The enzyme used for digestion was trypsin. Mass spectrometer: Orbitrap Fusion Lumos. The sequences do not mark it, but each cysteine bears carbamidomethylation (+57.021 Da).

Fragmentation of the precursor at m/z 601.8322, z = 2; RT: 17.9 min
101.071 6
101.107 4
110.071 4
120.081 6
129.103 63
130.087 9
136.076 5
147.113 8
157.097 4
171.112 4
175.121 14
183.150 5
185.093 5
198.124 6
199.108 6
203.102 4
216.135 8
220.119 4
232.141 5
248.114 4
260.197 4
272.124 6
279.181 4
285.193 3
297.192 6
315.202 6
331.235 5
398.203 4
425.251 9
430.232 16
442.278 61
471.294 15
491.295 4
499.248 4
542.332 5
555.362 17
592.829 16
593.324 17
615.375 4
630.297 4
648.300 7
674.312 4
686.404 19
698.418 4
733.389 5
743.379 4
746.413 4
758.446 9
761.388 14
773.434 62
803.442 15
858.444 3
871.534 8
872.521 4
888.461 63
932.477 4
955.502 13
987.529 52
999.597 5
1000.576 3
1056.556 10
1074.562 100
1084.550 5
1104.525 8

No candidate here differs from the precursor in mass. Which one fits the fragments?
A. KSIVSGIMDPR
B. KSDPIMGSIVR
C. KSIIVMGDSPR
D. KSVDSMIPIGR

D (KSVDSMIPIGR).

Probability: 0.99
Matched peaks: 101.11: a1 | 171.11: int. IG | 175.12: y1 | 198.12: b2-H2O | 199.11: b2-NH3 | 216.14: b2 | 232.14: y2 | 297.19: b3-H2O | 315.20: b3 | 425.25: y4-NH3 | 430.23: b4 | 442.28: y4 | 499.25: b5-H2O | 555.36: y5 | 592.83: precursor-H2O++ | 593.32: precursor-NH3++ | 630.30: b6-H2O | 648.30: b6 | 686.40: y6 | 733.39: a7 | 743.38: b7-H2O | 761.39: b7 | 773.43: y7 | 858.44: b8 | 888.46: y8 | 987.53: y9 | 1056.56: y10-H2O | 1074.56: y10